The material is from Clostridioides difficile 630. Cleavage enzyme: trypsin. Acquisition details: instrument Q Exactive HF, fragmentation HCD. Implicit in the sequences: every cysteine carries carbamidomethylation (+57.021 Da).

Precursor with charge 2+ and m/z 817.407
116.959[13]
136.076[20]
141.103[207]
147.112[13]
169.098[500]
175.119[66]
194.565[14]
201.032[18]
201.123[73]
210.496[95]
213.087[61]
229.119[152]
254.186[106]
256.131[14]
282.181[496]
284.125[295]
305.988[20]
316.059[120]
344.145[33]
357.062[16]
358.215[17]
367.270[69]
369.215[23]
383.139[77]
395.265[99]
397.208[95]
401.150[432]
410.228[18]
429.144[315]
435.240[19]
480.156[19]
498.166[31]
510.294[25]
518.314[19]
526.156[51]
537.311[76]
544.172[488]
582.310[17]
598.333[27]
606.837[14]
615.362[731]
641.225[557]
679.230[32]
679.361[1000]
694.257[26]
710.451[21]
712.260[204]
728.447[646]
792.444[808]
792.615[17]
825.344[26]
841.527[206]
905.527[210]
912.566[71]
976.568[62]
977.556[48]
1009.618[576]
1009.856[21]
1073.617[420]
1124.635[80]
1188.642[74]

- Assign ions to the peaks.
  175.119 -> y1 | 435.240 -> y3 | 582.310 -> y4 | 679.361 -> y5 | 792.444 -> y6 | 905.527 -> y7 | 976.568 -> y8 | 1073.617 -> y9 | 537.311 -> y9++ | 1188.642 -> y10 | 615.362 -> y5-CH4SO | 728.447 -> y6-CH4SO | 841.527 -> y7-CH4SO | 912.566 -> y8-CH4SO | 1009.618 -> y9-CH4SO | 282.181 -> int. PAI | 284.125 -> int. DPA | 344.145 -> int. DID | 358.215 -> int. LPF | 395.265 -> int. PAIL | 397.208 -> int. IDPA

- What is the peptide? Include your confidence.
  CGDIDPAILPFLM(ox)R
Confidence in the match: secure
Next best: none in contention

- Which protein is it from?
  Acetate kinase (ackA, Q18B36), residues 243 to 256.

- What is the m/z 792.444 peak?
  m/z 792.444 represents y6, namely the last 6 residues (LPFLMR), charge 1+.

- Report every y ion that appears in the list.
  y1, y3, y4, y5, y6, y7, y8, y9 and y10.

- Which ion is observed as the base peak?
  Ion y5 is the peak at m/z 679.361: the last 5 residues (PFLMR), charge 1+.